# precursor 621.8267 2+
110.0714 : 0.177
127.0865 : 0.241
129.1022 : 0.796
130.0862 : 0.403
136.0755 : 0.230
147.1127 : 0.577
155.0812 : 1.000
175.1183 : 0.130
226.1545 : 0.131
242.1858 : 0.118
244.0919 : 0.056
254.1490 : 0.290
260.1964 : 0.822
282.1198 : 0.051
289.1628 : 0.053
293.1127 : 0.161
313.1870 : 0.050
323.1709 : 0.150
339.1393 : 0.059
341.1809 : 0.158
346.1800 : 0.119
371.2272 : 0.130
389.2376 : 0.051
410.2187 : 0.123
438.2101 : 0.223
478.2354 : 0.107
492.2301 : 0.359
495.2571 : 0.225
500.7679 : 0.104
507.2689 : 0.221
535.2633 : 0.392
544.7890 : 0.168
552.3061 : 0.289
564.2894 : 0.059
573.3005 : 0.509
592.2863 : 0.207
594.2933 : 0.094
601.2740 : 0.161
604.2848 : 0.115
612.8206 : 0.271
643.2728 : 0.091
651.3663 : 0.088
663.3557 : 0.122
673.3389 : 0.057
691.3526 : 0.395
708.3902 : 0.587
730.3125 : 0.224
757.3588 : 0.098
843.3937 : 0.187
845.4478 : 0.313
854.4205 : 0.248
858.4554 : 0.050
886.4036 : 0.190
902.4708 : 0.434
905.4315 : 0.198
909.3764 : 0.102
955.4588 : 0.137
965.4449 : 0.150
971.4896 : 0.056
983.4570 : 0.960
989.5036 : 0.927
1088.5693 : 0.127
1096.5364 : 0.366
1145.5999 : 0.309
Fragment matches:
mz,ion
147.1127,y1
260.1964,y2
389.2376,y3
552.3061,y4
651.3663,y5
708.3902,y6
845.4478,y7
902.4708,y8
989.5036,y9
495.2571,y9++
1088.5693,y10
544.7890,y10++
1145.5999,y11
573.3005,y11++
155.0812,b2
254.1490,b3
341.1809,b4
535.2633,b6
592.2863,b7
691.3526,b8
346.1800,b8++
854.4205,b9
983.4570,b10
492.2301,b10++
1096.5364,b11
129.1022,y1-H2O
130.0862,y1-NH3
242.1858,y2-H2O
371.2272,y3-H2O
971.4896,y9-H2O
564.2894,y11-H2O++
323.1709,b4-H2O
673.3389,b8-H2O
965.4449,b10-H2O
127.0865,a2
226.1545,a3
313.1870,a4
507.2689,a6
663.3557,a8
955.4588,a10
612.8206,precursor-H2O++
282.1198,SGH internal
293.1127,YE internal
339.1393,SGHG internal
110.0714,immonium H
136.0755,immonium Y
Match: PGVSGHGVYELK (0.99)
Modified residues: none; Chemical formula: C56H87N15O17; Precursor mass error: -1.3 ppm; Bond coverage: 11 of 11; Taxon: Homo sapiens; Order not shown by the fragments: none

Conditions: The sample analysed here came from Homo sapiens. Proteins were proteolysed with trypsin. The method of fragmentation was HCD.